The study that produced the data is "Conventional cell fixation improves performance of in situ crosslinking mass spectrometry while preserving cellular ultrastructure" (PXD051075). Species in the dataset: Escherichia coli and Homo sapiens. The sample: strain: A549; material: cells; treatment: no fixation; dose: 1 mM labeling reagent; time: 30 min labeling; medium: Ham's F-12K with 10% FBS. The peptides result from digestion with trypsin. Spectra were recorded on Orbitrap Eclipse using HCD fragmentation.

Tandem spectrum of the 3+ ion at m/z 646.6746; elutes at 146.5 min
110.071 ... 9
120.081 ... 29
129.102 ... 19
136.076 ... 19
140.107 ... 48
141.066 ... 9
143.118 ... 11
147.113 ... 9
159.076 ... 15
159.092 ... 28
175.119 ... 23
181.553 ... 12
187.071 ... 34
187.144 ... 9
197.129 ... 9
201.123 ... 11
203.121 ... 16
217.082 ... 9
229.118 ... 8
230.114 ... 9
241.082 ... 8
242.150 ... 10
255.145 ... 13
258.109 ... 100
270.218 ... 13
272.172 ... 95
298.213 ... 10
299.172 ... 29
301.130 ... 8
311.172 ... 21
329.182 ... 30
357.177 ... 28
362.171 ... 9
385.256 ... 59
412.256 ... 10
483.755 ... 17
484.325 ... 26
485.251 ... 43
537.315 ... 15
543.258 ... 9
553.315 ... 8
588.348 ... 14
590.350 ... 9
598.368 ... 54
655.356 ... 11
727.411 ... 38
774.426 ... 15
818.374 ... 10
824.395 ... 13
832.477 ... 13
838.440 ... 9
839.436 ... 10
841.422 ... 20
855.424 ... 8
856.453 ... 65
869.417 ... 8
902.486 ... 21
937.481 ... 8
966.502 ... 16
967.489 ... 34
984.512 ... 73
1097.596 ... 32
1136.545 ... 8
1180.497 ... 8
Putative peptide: ADAVWNK(prop)IQEENVIPR [strong, 90%]
Mods: propionylation on K7 | Chemical formula: C86H136N24O27 | Theoretical neutral mass: 1937.0007 Da | Precursor error: +0.7 ppm | Share of listed intensity explained: 71% | Bonds covered: 13 of 15 | Organism: Homo sapiens | Measured neutral mass: 1937.002 Da | Stretches of unproven order: A1-D2, N6-K7
What each peak is:
110.071 ... 9 [?]
120.081 ... 29 [?]
129.102 ... 19 [?]
136.076 ... 19 [?]
140.107 ... 48 [?]
141.066 ... 9 [?]
143.118 ... 11 [?]
147.113 ... 9 [?]
159.076 ... 15 [a2]
159.092 ... 28 [Imm-W]
175.119 ... 23 [y1]
181.553 ... 12 [?]
187.071 ... 34 [b2]
187.144 ... 9 [?]
197.129 ... 9 [?]
201.123 ... 11 [?]
203.121 ... 16 [?]
217.082 ... 9 [?]
229.118 ... 8 [?]
230.114 ... 9 [a3]
241.082 ... 8 [?]
242.150 ... 10 [int(IQ)]
255.145 ... 13 [y2-NH3]
258.109 ... 100 [b3]
270.218 ... 13 [int(K(prop)I-CO)]
272.172 ... 95 [y2]
298.213 ... 10 [int(K(prop)I)]
299.172 ... 29 [int(NK(prop))]
301.130 ... 8 [int(WN)]
311.172 ... 21 [?]
329.182 ... 30 [a4]
357.177 ... 28 [b4]
362.171 ... 9 [?]
385.256 ... 59 [y3]
412.256 ... 10 [int(NK(prop)I)]
483.755 ... 17 [y8-H2O++]
484.325 ... 26 [y4]
485.251 ... 43 [int(WNK(prop))]
537.315 ... 15 [?]
543.258 ... 9 [b5]
553.315 ... 8 [?]
588.348 ... 14 [?]
590.350 ... 9 [?]
598.368 ... 54 [y5]
655.356 ... 11 [?]
727.411 ... 38 [y6]
774.426 ... 15 [?]
818.374 ... 10 [?]
824.395 ... 13 [b7-NH3]
832.477 ... 13 [?]
838.440 ... 9 [y7-H2O]
839.436 ... 10 [y7-H2O 13C]
841.422 ... 20 [b7]
855.424 ... 8 [?]
856.453 ... 65 [y7]
869.417 ... 8 [?]
902.486 ... 21 [?]
937.481 ... 8 [b8-NH3]
966.502 ... 16 [y8-H2O]
967.489 ... 34 [y8-NH3]
984.512 ... 73 [y8]
1097.596 ... 32 [y9]
1136.545 ... 8 [?]
1180.497 ... 8 [?]